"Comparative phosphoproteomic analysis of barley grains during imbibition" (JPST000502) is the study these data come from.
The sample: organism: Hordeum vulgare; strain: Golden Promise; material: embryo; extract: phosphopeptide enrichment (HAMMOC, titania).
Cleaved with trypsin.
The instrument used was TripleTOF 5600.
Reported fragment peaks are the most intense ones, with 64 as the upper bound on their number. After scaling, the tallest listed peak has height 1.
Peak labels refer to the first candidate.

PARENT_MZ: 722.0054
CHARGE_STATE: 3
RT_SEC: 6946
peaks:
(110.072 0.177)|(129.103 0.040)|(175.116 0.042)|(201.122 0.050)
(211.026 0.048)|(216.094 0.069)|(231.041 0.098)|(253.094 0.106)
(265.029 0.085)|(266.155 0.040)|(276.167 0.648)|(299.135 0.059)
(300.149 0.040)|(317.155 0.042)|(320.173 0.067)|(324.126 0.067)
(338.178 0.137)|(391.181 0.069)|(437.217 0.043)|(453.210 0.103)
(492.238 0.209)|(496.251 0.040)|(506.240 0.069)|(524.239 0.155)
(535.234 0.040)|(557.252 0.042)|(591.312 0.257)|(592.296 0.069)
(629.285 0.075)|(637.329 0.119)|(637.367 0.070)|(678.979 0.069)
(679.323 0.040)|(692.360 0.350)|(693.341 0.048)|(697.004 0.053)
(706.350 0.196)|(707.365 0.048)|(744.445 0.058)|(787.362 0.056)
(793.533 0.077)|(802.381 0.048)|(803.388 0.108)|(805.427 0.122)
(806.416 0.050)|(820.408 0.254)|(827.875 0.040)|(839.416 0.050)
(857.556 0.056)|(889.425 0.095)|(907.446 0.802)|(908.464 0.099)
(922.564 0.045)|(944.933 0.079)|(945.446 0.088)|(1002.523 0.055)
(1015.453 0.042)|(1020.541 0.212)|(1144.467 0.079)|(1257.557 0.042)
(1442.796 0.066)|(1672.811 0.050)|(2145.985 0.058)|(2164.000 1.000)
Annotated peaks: immonium H 110.072, y1+ 175.116, b2+ 201.122, internal HD 253.094, y2+ 276.167, b3-H2O+ 320.173, b3+ 338.178, internal LHDA 437.217, b4+ 453.210, y4+ 492.238, a5+ 496.251, b5-H2O+ 506.240, b5+ 524.239, y5+ 591.312, b9++ 629.285, b6+ 637.329, y6+ 692.360, b12++ 787.362, y7-NH3+ 803.388, y7+ 820.408, b13-H2O++ 827.875, y8-H2O+ 889.425, y8+ 907.446, b15++ 944.933, y9-H2O+ 1002.523, y9+ 1020.541, b8+ 1144.467, b9+ 1257.557, prec+ 2164.000
Suggested sequence: SLHDALC(gsh)VLSQTVTDTR, 0.85 or another sequence or form, 0.15
Mods: glutathionylation on C7
Bonds covered: 13 of 16
Measured neutral mass: 2162.994 Da